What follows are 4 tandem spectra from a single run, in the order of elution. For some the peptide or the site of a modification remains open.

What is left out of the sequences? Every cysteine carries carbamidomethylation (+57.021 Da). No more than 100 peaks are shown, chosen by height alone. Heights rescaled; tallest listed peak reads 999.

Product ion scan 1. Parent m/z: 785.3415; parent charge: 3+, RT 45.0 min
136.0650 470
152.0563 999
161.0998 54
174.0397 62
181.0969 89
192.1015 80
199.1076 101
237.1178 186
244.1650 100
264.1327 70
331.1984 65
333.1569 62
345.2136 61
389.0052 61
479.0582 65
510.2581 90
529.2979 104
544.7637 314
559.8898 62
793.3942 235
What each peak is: 244.17 y2, 331.20 y3, 510.26 y9^2, 529.30 y5, 544.76 y10-98^2
Top candidate: YTPTSPSYSPSS[+79.9663]PEYTPTSPK
Confidence: 0.35
Other contenders: YTPTSPSYSPSSPEYT[+79.9663]PTSPK (confidence 0.25); YTPTSPSYS[+79.9663]PSSPEYTPTSPK (confidence 0.05); YTPTS[+79.9663]PSYSPSSPEYTPTSPK (confidence 0.05)
Observed mass: 2353.003 Da

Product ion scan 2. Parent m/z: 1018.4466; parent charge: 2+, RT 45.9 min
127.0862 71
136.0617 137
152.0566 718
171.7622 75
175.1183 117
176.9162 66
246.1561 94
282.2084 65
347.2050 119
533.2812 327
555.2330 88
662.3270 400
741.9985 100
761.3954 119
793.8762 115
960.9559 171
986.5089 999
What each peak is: 127.09 a2, 175.12 y1, 246.16 y2, 347.21 y3, 533.28 y4, 662.33 y5, 761.40 y6, 986.51 y8
Top candidate: GPSAGGGPGSGTS[+79.9663]PQVEWTAR
Confidence: 0.65
Other contenders: GPSAGGGPGS[+79.9663]GTSPQVEWTAR (confidence 0.15); GPSAGGGPGSGT[+79.9663]SPQVEWTAR (confidence 0.05); GPS[+79.9663]AGGGPGSGTSPQVEWTAR (confidence 0.05)
Observed mass: 2034.879 Da

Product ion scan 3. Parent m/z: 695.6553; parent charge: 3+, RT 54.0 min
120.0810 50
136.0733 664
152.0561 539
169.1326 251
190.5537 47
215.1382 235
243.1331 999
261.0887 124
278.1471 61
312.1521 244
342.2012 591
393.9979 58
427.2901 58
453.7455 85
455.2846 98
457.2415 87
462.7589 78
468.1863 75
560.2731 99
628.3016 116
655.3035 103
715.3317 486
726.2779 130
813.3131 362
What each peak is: 136.07 immonium Y, 215.14 a2, 243.13 b2, 312.15 PVD internal, 342.20 b3, 427.29 a4, 455.28 b4, 457.24 y5-98, 468.19 y4, 628.30 y7-98, 715.33 y8-98, 726.28 y7, 813.31 y8
Top candidate: IEVLPVDTGAGGYSGNSGS[+79.9663]PK
Confidence: 0.80
Other contenders: IEVLPVDTGAGGYSGNS[+79.9663]GSPK (confidence 0.10)
Observed mass: 2083.944 Da

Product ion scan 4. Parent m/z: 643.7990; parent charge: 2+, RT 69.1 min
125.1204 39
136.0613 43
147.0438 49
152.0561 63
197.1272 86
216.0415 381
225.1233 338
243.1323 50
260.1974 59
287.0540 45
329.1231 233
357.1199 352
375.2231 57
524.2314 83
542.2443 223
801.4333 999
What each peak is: 225.12 b2-98, 243.13 LE internal, 260.20 y2, 375.22 y3, 542.24 PSLED internal, 801.43 y7
Top candidate: [+42.0106]-S[+79.9663]LYPSLEDLK
Confidence: 0.55
Other contenders: [+42.0106]-SLY[+79.9663]PSLEDLK (confidence 0.35)
Observed mass: 1285.583 Da

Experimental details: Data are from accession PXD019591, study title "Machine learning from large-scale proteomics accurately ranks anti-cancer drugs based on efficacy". Sample source (organism): Homo sapiens. Proteomic and phosphoproteomic profiling of a panel of AML, esophageal and hepatocellular carcinoma cell lines, each grown in three independent cultures, to train a machine learning model that ranks anti-cancer drugs by efficacy. Runs are basal profiles without drug treatment. Sample details: material: cancer cell line. The sample was digested using trypsin. Instrument for these spectra: Q Exactive Plus.